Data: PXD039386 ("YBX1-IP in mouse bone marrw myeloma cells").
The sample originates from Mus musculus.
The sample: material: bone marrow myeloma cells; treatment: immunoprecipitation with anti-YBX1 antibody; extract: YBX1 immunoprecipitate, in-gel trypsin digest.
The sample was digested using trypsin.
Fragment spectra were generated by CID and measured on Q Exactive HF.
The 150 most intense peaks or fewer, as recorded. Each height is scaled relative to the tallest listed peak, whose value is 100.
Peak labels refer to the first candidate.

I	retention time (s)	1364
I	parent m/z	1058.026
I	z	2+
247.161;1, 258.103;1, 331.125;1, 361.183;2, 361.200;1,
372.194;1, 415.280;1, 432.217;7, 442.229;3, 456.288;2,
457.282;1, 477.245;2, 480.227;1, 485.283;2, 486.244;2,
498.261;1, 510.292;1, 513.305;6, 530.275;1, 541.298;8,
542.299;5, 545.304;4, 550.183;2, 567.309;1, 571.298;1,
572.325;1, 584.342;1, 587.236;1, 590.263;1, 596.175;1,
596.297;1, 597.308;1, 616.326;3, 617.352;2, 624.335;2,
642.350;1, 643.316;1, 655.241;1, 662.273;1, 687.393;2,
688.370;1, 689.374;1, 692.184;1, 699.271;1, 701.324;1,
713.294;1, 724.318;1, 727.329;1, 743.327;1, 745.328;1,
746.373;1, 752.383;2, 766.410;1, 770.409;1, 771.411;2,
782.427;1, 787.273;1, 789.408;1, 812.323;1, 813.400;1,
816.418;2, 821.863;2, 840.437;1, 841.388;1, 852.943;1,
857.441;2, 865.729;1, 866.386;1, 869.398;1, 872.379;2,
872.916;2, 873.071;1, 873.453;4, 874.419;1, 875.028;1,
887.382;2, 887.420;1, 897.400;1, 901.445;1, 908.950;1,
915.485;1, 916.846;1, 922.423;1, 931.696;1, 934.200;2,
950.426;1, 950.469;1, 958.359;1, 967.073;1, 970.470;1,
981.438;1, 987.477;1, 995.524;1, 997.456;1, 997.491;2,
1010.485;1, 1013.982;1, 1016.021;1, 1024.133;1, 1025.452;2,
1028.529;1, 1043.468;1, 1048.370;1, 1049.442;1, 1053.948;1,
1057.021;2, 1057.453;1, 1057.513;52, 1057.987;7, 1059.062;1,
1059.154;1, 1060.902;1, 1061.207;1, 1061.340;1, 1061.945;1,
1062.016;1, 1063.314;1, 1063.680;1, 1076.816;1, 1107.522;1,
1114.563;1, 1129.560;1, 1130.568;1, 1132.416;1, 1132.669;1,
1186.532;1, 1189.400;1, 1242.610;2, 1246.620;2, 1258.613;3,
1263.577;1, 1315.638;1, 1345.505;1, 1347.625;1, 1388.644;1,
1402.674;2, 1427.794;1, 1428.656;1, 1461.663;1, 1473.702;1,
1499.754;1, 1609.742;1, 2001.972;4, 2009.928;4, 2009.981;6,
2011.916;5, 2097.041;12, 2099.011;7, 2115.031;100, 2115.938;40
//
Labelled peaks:
  361.18 y3
  432.22 y4
  442.23 b4
  513.31 a5
  541.30 b5
  542.30 b5 isotope
  545.30 y5
  624.34 b6-H2O
  642.35 b6
  752.38 b7-H2O
  770.41 b7
  816.42 y8
  857.44 b8
  872.92 y17^2
  873.45 y9
  1129.56 y11
  1242.61 b11
  1258.61 y12
  1428.66 b13
  1473.70 y14
  2115.03 precursor
Interpretation: (+57.02)-LEAAVTQSEQQGEAALADAR
Assignment confidence: 0.70
Could also be: LE(+57.02)AAVTQSEQQGEAALADAR [0.05]
The fragments leave the site open.